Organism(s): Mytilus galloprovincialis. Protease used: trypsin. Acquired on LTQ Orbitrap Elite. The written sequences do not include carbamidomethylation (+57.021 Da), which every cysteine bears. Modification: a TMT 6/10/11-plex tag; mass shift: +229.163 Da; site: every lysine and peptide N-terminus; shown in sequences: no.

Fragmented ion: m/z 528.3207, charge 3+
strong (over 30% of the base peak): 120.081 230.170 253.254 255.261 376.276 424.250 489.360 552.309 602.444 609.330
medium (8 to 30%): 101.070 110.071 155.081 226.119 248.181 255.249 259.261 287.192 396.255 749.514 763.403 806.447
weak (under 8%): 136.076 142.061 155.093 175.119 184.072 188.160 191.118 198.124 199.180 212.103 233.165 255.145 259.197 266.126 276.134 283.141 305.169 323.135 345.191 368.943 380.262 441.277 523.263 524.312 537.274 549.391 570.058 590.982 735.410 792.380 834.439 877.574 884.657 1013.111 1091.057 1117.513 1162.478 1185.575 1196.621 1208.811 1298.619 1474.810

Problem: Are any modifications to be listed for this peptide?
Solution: Modifications to report: none.

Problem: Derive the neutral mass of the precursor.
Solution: 1581.940 Da, from (m/z − 1.00728) × 3.

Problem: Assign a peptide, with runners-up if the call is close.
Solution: GHQGPGAFLIK
Estimated confidence: confident

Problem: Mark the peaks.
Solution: y2 = 489.360, y1 = 376.276, b2 = 424.250, imm. F = 120.081, b4 = 609.330, tag ion = 230.170, y3 = 602.444, b3 = 552.309, b1 = 287.192, imm. H = 110.071, a2 = 396.255, b6 = 763.403, int(GP) = 155.081, y4 = 749.514, imm. Q = 101.070, int(PGA) = 226.119, a7 = 806.447, b7 = 834.439, a3 = 524.312, y6 = 877.574, b4 2+ = 305.169, int(GPG) = 212.103, int(QGP) = 283.141, a1 = 259.197, int(HQ) = 266.126, a6 = 735.410, int(GAF) = 276.134

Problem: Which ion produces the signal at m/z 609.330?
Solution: Peak at m/z 609.330, assigned b4: the first 4 residues (GHQG), charge 1+.

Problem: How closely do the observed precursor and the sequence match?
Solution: The m/z should be 528.3205 in theory, so the error is +0.4 ppm.

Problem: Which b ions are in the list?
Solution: b1, b2, b3, b4, b6 and b7.